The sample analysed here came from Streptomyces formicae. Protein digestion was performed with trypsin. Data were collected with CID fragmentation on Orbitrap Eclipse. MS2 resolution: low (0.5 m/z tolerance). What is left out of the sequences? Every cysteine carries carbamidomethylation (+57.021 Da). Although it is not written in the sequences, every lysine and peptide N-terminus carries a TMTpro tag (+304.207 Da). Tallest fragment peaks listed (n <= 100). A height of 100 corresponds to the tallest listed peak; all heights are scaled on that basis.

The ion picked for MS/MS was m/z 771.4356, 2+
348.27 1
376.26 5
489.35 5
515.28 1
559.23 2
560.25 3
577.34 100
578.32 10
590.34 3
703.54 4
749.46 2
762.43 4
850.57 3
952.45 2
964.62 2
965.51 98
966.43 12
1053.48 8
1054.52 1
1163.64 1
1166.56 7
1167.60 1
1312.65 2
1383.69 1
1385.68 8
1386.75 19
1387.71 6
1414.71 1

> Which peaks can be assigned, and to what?
| m/z | ion |
|---|---|
| 348.27 | a1 |
| 376.26 | b1 |
| 489.35 | b2 |
| 560.25 | y5-NH3 |
| 577.34 | y5 |
| 578.32 | y5 M+1 |
| 590.34 | b3 |
| 703.54 | b4 |
| 762.43 | precursor-H2O 2+ |
| 850.57 | b5 |
| 965.51 | b6 |
| 966.43 | b6 M+1 |
| 1053.48 | y9 |
| 1054.52 | y9 M+1 |
| 1163.64 | b8 |
| 1166.56 | y10 |
| 1167.60 | y10 M+1 |

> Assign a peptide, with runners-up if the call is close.
AITLFDPTGFR - confident

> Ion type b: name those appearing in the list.
b1, b2, b3, b4, b5, b6 and b8.

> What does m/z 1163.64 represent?
At m/z 1163.64: b8, corresponding to the first 8 residues (AITLFDPT), charge 1+.

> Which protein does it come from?
Polyketide beta-ketoacyl synthase (KY5_6669c, A0A291QJI6), residues 36 to 46.

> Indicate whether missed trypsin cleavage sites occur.
None.